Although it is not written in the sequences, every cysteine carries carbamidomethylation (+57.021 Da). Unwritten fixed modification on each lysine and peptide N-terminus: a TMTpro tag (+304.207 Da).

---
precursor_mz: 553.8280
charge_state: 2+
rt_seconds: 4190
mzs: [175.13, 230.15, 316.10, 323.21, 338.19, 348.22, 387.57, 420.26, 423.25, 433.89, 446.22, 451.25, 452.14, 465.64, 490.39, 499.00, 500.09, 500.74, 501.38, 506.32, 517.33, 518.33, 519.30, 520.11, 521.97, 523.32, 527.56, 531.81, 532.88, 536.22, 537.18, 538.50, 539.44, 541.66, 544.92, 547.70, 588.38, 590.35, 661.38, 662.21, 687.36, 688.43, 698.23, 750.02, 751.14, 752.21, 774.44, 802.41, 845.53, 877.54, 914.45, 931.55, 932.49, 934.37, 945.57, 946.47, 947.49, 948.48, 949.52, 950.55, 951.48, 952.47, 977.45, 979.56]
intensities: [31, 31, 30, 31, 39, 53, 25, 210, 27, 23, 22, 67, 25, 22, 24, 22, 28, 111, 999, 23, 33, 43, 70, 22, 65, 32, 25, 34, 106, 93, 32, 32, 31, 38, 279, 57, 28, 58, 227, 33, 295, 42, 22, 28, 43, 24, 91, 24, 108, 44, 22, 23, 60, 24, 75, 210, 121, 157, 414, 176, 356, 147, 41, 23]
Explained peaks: 175.13 y1; 446.22 y4; 517.33 y5; 588.38 y6; 687.36 y7; 420.26 b1; 519.30 b2; 590.35 b3; 661.38 b4; 774.44 b5; 845.53 b6; 932.49 b7; 501.38 b2-H2O; 914.45 b7-H2O; 544.92 precursor-H2O++; 520.11 b2 iso1; 662.21 b4 iso1; 688.43 y7 iso1
Peptide candidates:
1) DVAALASR (confident)
Modifications: only the fixed ones
Formula: C41[13C]7H84N12[15N]2O15
Backbone bonds with an ion: 7 of 7
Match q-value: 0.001
Protein match: Biogenesis of lysosome-related organelles complex 1 subunit 3 (BLOC1S3, Q6QNY0)
Residues: 138-145
Taxon: Homo sapiens
Stretches of unproven order: none

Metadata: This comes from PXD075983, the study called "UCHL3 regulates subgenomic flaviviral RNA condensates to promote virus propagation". Organism: Homo sapiens. Sample details: strain: HEK293; material: streptavidin pulldown of cell lysate; extract: biotinylated proteins (BASU proximity labelling, streptavidin enrichment); mixed conditions: ZIKV sfRNA-BoxB or control RNA motif, Zika virus or mock infection. Proteins were proteolysed with trypsin. Instrument = Q Exactive HF; fragmentation = CID. Fragments were measured at unit resolution, so match them within 0.5 m/z.